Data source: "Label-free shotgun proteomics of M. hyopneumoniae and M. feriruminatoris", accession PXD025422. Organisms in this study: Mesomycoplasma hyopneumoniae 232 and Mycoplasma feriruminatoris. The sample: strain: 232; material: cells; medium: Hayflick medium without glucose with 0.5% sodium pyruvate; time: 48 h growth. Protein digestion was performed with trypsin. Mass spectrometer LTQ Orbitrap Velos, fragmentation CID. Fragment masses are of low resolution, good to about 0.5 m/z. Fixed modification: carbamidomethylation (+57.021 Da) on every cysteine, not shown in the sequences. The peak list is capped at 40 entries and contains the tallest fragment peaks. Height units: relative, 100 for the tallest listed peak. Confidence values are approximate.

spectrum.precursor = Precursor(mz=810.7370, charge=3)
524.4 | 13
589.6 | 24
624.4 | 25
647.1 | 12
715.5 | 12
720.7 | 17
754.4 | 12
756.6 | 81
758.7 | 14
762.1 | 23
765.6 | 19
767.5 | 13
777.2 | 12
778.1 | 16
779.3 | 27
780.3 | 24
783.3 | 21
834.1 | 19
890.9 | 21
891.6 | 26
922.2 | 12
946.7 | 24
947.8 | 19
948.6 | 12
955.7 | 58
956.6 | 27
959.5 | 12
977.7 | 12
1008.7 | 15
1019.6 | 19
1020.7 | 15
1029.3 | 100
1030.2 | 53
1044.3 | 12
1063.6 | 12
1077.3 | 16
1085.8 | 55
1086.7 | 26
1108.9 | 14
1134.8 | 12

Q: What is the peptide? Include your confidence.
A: YPLFENNLFDNSFNNNALRK
Conf.: firm
Alternative assignments: -

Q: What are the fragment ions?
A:
1029.3,y17(2+)
756.6,y19(3+)
955.7,y16(2+)
1085.8,y18(2+)
589.6,y10(2+)
890.9,y15(2+)
834.1,y14(2+)
720.7,y12(2+)
1063.6,y9
647.1,y11(2+)
777.2,y13(2+)
959.5,y8-NH3
715.5,y6

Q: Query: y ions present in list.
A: y6, y9, y10, y11, y12, y13, y14, y15, y16, y17, y18 and y19.

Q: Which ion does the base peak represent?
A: m/z 1029.3 = y17(2+); the last 17 residues (FENNLFDNSFNNNALRK), charge 2+.

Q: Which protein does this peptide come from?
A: Uncharacterized protein (mhp350, Q600V4, Mesomycoplasma hyopneumoniae), residues 97 to 116.

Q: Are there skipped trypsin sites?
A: The peptide has 1, after R19.